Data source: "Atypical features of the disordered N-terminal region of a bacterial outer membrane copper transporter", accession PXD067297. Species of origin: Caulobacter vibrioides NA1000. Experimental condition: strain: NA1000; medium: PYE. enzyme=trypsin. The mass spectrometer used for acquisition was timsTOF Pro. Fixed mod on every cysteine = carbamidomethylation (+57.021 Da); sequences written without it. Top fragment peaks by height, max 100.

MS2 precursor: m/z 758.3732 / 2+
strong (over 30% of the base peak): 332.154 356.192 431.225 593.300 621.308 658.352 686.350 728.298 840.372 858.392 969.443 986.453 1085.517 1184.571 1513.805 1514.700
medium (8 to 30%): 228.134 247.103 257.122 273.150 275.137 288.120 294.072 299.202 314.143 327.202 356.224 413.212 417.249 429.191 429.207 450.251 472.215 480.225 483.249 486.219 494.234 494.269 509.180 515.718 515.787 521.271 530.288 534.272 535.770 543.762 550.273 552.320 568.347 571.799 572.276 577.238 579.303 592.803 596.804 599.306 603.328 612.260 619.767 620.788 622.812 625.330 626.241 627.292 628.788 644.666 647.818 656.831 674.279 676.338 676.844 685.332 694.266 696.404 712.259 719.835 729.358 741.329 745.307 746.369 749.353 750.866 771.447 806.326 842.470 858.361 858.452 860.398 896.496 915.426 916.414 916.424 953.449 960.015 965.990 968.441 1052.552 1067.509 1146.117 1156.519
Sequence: NDQGTGTAIGAVVGAGAG
Certainty: 90%
Formula: C61H102N20O25
Calculated mass: 1514.7325 Da
Matched intensity: 35%
Cleavages seen: 8 of 17
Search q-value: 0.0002
Observed mass: 1514.732 Da
Specificity: one end was not made by the enzyme
Residues whose order the peaks leave open: N1-T7, A15-G18
What each peak is: 228.134 (int. GAV), 257.122 (y_4-18), 275.137 (y_4), 327.202 (int. GAVV), 332.154 (y_5), 431.225 (y_6), 530.288 (y_7), 658.352 (y_9), 674.279 (b_7), 728.298 (b_8-17), 745.307 (b_8), 771.447 (y_10), 840.372 (b_9-18), 842.470 (y_11), 858.392 (b_9), 915.426 (b_10), 968.441 (b_11-18), 969.443 (b_11-17), 986.453 (b_11), 1067.509 (b_12-18), 1085.517 (b_12), 1184.571 (b_13)